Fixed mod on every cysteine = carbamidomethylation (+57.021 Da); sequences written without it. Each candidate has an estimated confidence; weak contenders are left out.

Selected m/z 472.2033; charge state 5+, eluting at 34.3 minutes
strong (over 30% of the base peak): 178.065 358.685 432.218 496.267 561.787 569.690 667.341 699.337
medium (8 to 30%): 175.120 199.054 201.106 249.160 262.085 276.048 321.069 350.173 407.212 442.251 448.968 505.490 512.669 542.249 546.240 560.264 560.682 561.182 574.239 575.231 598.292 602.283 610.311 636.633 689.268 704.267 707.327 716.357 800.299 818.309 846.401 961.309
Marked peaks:
y(1) 175.120
b(2) 321.069
y(5)-NH3++ 350.173
y(5)++ 358.685
y(9)+++ 407.212
y(6)++ 432.218
y(3)-NH3 442.251
y(7)++ 496.267
b(8)++ 512.669
int(PCQR) 542.249
b(9)-H2O++ 560.682
b(9)-NH3++ 561.182
y(8)++ 561.787
b(9)++ 569.690
y(14)+++ 598.292
y(4)-NH3 602.283
y(9)++ 610.311
y(15)+++ 636.633
y(10)++ 667.341
y(5)-NH3 699.337
y(5) 716.357
y(6)-NH3 846.401
Proposed sequence: CCEDGMRDNPMKFPCQRR
Estimated confidence: confident, 99%
Mods: only the fixed ones; Chemical formula: C92H149N33O30S5; Explained intensity: 71%; Residues whose order the peaks leave open: G5-D8, P14-R17

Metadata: Taxonomy: Bos taurus. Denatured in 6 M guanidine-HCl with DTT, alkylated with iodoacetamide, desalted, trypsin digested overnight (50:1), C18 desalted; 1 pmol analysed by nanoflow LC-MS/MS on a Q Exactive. Experimental condition: material: commercial serum albumin preparation; commercial source: VWR; extract: reduced, carbamidomethylated, trypsin digest. Digested with trypsin. Peptides were fragmented with HCD and the spectra were recorded on Q Exactive.